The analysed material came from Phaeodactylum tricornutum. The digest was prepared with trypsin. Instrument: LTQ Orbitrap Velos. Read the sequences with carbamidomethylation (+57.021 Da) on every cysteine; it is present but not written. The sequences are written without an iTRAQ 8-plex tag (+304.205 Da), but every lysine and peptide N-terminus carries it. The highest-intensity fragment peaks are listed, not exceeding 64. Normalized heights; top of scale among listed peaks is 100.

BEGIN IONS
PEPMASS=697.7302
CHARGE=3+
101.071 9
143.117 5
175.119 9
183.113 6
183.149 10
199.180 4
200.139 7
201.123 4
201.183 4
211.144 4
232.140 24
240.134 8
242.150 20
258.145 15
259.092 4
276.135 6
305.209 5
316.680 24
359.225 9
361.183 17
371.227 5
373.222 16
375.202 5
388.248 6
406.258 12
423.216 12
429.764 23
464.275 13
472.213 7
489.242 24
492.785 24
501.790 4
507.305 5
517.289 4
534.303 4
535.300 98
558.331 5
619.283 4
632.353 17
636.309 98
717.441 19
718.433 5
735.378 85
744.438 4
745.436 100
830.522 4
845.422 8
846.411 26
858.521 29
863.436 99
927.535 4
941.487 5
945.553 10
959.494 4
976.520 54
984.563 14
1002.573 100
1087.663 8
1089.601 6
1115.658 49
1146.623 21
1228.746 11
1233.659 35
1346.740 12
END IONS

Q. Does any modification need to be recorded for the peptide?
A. No, nothing to report.

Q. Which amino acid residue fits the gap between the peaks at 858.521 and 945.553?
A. The step is 87.032; serine (S) has residue mass 87.032 and matches it.

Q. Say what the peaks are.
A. y1 at 175.12, y2 at 232.14, y3 at 361.18, y4 at 489.24, y5 at 636.31, y6 at 735.38, y7 at 863.44, y8 at 976.52, y9 at 1089.60, y10 at 1146.62, y11 at 1233.66, y12 at 1346.74, b1 at 406.26, b2 at 535.30, b3 at 632.35, b4 at 745.44, b5 at 858.52, b6 at 945.55, b7 at 1002.57, b8 at 1115.66, b9 at 1228.75, y4-17 at 472.21, y5-17 at 619.28, y7-18 at 845.42, y7-17 at 846.41, y7-18(2+) at 423.22, y8-17 at 959.49, b2-18 at 517.29, b6-18 at 927.54, b7-18 at 984.56, a2 at 507.31, a4 at 717.44, a5 at 830.52, a8 at 1087.66, int(LS-18) at 183.11, int(PI-28) at 183.15, int(LS) at 201.12, int(PI) at 211.14, int(LSG-18) at 240.13, int(LQ) at 242.15, int(LSG) at 258.15, int(FQ) at 276.14, int(ILSG) at 371.23, int(QVF) at 375.20, imm. Q at 101.07

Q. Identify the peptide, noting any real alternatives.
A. TEPILSGLLQVFQEGR
ID confidence: very high
Next best: none

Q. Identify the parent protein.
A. Eukaryotic translation initiation factor 3 subunit M (PTTT1_LOCUS25310, A0A8J9S7X9), residues 251 to 266.

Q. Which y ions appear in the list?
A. y1, y2, y3, y4, y5, y6, y7, y8, y9, y10, y11 and y12.